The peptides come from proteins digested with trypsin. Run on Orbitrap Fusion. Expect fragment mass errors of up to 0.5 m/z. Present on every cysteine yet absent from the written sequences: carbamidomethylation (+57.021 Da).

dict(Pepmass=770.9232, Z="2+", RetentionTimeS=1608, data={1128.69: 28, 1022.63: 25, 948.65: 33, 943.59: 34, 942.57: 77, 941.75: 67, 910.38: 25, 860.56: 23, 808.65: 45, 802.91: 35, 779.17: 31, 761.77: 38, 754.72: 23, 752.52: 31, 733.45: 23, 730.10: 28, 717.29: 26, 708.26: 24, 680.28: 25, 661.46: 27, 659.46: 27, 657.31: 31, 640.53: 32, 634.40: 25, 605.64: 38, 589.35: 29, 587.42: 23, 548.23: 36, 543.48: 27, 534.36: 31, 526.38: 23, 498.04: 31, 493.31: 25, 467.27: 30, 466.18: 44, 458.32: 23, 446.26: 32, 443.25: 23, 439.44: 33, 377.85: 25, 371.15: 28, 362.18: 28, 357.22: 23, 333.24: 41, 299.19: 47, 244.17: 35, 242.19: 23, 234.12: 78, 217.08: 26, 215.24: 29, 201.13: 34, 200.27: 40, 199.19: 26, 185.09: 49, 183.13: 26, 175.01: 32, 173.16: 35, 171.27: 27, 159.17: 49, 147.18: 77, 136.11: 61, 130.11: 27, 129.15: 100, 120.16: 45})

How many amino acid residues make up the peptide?
Number of residues: 13.

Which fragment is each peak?
147.18 = y1+; 234.12 = y2+; 333.24 = y3+; 446.26 = y4+; 680.28 = y6+; 1022.63 = y9+; 634.40 = b5+; 948.65 = b8+; 129.15 = y1-H2O+; 217.08 = y2-NH3+; 761.77 = p-H2O++; 120.16 = imm F

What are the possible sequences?
KFDKDNISFIVSK (prob. 0.99)

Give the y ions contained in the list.
y1, y2, y3, y4, y6 and y9.

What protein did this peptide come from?
Trigger factor (tig, P57546), residues 181 to 193.

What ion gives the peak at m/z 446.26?
The peak at m/z 446.26 belongs to y4+, i.e. the last 4 residues (IVSK), charge 1+.

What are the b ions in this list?
b5 and b8.